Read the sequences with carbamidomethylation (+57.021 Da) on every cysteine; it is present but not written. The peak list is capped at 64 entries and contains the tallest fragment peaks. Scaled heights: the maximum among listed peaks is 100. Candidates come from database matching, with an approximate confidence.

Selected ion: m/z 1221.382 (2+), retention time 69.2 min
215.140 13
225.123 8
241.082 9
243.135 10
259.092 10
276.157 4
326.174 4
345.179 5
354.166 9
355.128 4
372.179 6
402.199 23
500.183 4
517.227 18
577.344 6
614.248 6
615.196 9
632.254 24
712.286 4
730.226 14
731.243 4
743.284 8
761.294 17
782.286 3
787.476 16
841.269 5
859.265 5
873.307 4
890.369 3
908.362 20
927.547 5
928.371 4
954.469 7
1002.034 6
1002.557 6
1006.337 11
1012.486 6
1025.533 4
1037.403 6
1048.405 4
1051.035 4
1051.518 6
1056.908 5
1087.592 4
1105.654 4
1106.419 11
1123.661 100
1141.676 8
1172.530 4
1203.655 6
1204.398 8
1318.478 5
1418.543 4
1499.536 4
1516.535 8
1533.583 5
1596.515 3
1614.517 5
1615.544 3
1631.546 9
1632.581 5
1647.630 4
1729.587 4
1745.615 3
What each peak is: 276.157 y(2), 500.183 y(4), 615.196 y(5), 730.226 y(6), 859.265 y(7), 1006.337 y(8), 243.135 b(2), 372.179 b(3), 345.179 y(3)-H3PO4, 402.199 y(4)-H3PO4, 517.227 y(5)-H3PO4, 632.254 y(6)-H3PO4, 761.294 y(7)-H3PO4, 841.269 y(7)-H2O, 908.362 y(8)-H3PO4, 1037.403 y(9)-H3PO4, 1204.398 y(10)-H3PO4, 225.123 b(2)-H2O, 354.166 b(3)-H2O, 712.286 b(6)-H2O, 928.371 b(8)-H3PO4, 1614.517 b(13)-H3PO4, 1729.587 b(14)-H3PO4, 215.140 a(2), 241.082 int EE-H2O, 259.092 int EE
Best match: ELEENDS[Phospho]ENS[Phospho]EFEDDGS[Phospho]EK - 90%
Modifications: phosphorylation on S7, phosphorylation on S10 and phosphorylation on S17
Molecular formula: C87H131N22O54P3
Calculated monoisotopic mass: 2440.7394 Da
Matched intensity: 46%
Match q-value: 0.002
Source protein: 17S U2 SnRNP complex component HTATSF1 (HTATSF1, O43719)
Location: 591-609
Protein's organism: Homo sapiens
Precursor neutral mass: 2440.749 Da

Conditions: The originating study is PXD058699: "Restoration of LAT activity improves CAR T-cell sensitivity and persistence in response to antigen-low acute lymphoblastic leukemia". Taxonomy: Homo sapiens. Experimental condition: strain: Jurkat (CD22BBz CAR clone) co-incubated with NALM6; material: cells; time: 15 min co-incubation; extract: phosphopeptides (TiO2 and Fe-NTA enrichment); fraction: high pH fraction 6. Enzymatic digestion was performed using trypsin. Instrument: Q Exactive HF-X (fragmentation by HCD).